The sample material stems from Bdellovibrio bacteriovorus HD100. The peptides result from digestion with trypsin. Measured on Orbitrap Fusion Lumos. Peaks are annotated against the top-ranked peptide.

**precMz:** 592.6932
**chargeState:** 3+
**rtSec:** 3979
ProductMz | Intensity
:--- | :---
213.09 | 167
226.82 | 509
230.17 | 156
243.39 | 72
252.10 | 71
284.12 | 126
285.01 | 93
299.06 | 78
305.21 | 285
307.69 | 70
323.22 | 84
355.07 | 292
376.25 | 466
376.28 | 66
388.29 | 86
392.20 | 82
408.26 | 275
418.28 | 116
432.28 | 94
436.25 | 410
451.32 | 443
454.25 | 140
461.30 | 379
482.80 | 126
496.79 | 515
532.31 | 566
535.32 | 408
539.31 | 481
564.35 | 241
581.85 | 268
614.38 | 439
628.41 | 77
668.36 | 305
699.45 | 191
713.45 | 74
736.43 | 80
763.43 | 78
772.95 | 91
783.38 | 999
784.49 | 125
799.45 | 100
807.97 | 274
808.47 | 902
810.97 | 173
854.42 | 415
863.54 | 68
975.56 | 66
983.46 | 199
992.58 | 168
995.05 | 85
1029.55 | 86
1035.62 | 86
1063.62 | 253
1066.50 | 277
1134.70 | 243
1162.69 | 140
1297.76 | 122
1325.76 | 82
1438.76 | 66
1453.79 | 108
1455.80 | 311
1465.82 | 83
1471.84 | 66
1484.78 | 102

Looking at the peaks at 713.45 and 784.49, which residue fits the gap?
The difference is 71.04, which corresponds to alanine (A), residue mass 71.04.

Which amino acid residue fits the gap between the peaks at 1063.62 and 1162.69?
They sit 99.07 apart, and that matches valine (V) (residue mass 99.07).

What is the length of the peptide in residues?
A total of 10 residues.

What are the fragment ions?
451.32 y_1 +K(tmtpro); 614.38 y_2 +Y; 307.69 y_2^2; 713.45 y_3 +V; 784.49 y_4 +A; 323.22 b_3^2 +(tmtpro)-RIA; 863.54 b_5 +AF; 432.28 b_5^2; 992.58 b_6 +E; 496.79 b_6^2; 1063.62 b_7 +A; 532.31 b_7^2; 1162.69 b_8 +V; 581.85 b_8^2; 1325.76 b_9 +Y; 628.41 b_3-17; 699.45 b_4-17; 975.56 b_6-17; 1035.62 a_7; 1134.70 a_8; 1297.76 a_9; 305.21 intact tag

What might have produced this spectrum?
(tmtpro)-RIAAFEAVYK(tmtpro) (prob. 99%)